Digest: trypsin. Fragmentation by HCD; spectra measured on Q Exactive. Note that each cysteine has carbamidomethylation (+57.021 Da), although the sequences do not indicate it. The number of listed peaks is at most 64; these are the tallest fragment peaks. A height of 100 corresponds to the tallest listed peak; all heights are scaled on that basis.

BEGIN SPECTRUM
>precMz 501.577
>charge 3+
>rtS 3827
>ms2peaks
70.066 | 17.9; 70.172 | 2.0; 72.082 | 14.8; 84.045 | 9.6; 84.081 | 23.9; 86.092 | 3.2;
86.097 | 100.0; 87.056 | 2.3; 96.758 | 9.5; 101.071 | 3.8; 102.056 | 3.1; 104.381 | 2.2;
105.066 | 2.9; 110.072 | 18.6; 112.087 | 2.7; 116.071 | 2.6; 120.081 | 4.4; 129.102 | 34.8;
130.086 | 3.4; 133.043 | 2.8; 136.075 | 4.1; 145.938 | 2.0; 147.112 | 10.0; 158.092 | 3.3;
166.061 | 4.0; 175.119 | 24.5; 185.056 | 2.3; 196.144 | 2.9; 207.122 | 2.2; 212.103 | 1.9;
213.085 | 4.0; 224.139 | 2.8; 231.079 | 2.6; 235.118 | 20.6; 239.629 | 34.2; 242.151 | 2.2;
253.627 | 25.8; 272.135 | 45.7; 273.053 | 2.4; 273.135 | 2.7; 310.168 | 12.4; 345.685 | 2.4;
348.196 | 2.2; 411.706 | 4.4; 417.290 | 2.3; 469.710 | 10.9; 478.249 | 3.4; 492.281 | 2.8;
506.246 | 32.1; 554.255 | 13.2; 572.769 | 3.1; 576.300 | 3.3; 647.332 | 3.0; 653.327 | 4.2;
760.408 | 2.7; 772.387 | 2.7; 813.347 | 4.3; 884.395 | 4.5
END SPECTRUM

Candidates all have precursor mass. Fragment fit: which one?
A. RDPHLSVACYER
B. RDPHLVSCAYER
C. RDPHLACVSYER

RDPHLACVSYER (C). The b and y ions that match come to 6 for A, 6 for B and 10 for C.

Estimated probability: 0.99
Matched peaks:
  86.10 immonium L/I
  272.14 b2
  506.25 b4
  253.63 b4++
  175.12 y1
  235.12 internal-PH
  110.07 immonium H
  70.07 immonium P
  72.08 immonium V
  554.26 y4
  310.17 b5++
  84.05 immonium E-H2O
  884.40 y7
  813.35 y6
  653.33 y5
  136.08 immonium Y
  213.09 internal-DP
  478.25 a4
  158.09 y1-NH3
  102.06 immonium E
  133.04 immonium C(cam)
  112.09 immonium R-NH3
  345.69 b6++
  207.12 internal-PH-CO